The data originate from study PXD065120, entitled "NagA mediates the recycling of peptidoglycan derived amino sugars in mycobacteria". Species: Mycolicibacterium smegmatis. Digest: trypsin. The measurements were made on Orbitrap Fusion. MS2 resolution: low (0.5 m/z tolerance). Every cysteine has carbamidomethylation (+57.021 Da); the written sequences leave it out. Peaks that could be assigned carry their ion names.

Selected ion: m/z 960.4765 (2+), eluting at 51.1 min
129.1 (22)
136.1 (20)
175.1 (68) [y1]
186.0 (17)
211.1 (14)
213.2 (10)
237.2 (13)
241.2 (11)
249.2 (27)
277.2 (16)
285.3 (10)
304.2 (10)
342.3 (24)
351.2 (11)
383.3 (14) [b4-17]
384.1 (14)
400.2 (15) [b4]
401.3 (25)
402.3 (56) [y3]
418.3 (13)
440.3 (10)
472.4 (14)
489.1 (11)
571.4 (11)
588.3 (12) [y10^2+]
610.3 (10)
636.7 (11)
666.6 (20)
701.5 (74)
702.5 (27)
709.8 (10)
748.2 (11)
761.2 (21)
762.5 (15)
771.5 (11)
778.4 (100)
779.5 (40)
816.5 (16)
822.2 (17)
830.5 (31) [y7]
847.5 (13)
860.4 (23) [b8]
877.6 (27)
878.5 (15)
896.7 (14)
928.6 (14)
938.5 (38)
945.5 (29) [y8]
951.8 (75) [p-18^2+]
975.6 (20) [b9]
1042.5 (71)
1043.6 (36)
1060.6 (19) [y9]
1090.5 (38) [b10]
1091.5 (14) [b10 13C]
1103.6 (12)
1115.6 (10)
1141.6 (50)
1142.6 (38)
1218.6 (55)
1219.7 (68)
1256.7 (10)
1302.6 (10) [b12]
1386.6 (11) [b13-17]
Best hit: ATARPTFDDDLVTDQVR (99%)
Mods: none
Mass error: -0.0 ppm
Bonds covered: 8 of 16
Source protein: Oxidoreductase, aldo/keto reductase family (MSMEI_6564, I7FNY1)
Neutral mass: 1918.938 Da